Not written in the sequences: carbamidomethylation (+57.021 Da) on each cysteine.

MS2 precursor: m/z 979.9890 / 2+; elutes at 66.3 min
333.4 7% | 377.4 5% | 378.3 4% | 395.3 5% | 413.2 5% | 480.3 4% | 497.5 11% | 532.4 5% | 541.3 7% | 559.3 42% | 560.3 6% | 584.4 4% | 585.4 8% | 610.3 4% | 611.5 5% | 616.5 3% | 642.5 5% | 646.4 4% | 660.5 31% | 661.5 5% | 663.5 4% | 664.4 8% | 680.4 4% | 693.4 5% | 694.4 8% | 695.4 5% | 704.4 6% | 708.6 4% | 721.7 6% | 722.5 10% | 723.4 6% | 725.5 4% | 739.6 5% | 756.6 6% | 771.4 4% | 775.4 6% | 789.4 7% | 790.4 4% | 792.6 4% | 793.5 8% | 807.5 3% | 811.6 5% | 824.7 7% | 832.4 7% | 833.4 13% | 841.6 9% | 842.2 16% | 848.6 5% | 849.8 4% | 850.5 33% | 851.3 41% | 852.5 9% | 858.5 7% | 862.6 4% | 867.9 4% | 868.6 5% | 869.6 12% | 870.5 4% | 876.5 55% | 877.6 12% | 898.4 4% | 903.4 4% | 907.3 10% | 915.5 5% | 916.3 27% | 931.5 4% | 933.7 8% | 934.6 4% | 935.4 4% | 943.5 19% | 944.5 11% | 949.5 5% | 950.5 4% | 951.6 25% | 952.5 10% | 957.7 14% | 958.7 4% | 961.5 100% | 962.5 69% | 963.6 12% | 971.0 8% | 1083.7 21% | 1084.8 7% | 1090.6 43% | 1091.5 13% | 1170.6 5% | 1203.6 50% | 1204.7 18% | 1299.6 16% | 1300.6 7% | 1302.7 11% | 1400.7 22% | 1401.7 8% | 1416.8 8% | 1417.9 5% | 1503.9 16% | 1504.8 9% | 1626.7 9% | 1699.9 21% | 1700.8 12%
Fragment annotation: 333.4 -> y3; 541.3 -> y5-H2O; 559.3 -> y5; 560.3 -> y5 isotope; 660.5 -> y6; 661.5 -> y6 isotope; 739.6 -> b7-NH3; 756.6 -> b7; 771.4 -> y7-H2O; 789.4 -> y7; 790.4 -> y7 isotope; 841.6 -> a8; 850.5 -> y16++; 858.5 -> y8-H2O; 869.6 -> b8; 870.5 -> b8 isotope; 876.5 -> y8; 877.6 -> y8 isotope; 907.3 -> b17++ or y17-H2O++; 916.3 -> y17++; 1083.7 -> b10; 1084.8 -> b10 isotope; 1090.6 -> y10; 1091.5 -> y10 isotope; 1170.6 -> b11; 1203.6 -> y11; 1204.7 -> y11 isotope; 1299.6 -> b12; 1300.6 -> b12 isotope; 1302.7 -> y12; 1400.7 -> b13; 1401.7 -> b13 isotope; 1416.8 -> y13; 1417.9 -> y13 isotope; 1503.9 -> y14; 1504.8 -> y14 isotope; 1626.7 -> b15; 1699.9 -> y16; 1700.8 -> y16 isotope
Peptide call: KMPVSNVIDVSETPEGEK, probability 0.99
Modifications: none; Chemical formula: C83H139N21O31S; Mass error: -1.6 ppm; Share of listed intensity explained: 50%; Bond coverage: 12 of 17; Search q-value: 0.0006; Organism: Saccharomyces cerevisiae; Order not fixed by the main ion series: P3-V4, D9-V10, P14-E15, G16-K18

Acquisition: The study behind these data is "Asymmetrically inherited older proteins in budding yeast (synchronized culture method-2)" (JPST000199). The specimen is from Saccharomyces cerevisiae. Conditions of this sample: run type: fraction series; material: mother cells; time: one synchronized cell cycle from virgin G1 cells; fraction: 5. Digestion of the proteins employed trypsin. MS instrument: LTQ Orbitrap. Fragments were measured at unit resolution, so match them within 0.5 m/z.